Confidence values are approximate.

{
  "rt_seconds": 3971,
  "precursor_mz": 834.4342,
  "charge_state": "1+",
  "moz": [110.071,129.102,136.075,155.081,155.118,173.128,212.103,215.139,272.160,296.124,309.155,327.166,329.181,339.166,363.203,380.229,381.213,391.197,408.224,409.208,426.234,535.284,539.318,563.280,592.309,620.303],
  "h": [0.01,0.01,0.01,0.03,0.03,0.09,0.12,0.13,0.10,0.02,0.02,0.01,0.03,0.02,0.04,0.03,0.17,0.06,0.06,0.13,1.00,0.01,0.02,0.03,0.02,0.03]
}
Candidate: [Gln->pyro-Glu]-QPSIPGGPV, high, 99%
Elemental formula: C38H59N9O12
Monoisotopic mass: 833.4283 Da
Error: -1.7 ppm
Explained intensity: 86%
Bond coverage: 5 of 8
From protein: Alpha-2-HS-glycoprotein (AHSG, P12763)
Position in protein: 339-347
Taxon: Bos taurus
Observed mass: 833.427 Da
Identified fragments: 155.081 (int(PG)) | 212.103 (int(PGG)) | 215.139 (y2+) | 272.160 (y3+) | 296.124 (b3+) | 309.155 (int(PGGP)) | 329.181 (y4+) | 381.213 (a4+) | 391.197 (b4-H2O+) | 409.208 (b4+) | 426.234 (y5+) | 535.284 (a6+) | 539.318 (y6+) | 563.280 (b6+) | 592.309 (a7+) | 620.303 (b7+)

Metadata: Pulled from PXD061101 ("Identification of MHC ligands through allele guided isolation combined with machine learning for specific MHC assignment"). Species of origin: Homo sapiens. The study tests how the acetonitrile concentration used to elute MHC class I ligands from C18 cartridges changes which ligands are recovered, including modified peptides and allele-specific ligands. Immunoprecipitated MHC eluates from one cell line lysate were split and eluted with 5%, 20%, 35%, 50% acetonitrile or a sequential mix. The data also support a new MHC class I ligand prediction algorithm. Sample conditions: strain: LP-1; material: cell line MHC class I immunopeptides; extract: 20% acetonitrile C18 elution. The workflow contained no protease digestion step. Fragmentation by HCD; spectra measured on Q Exactive.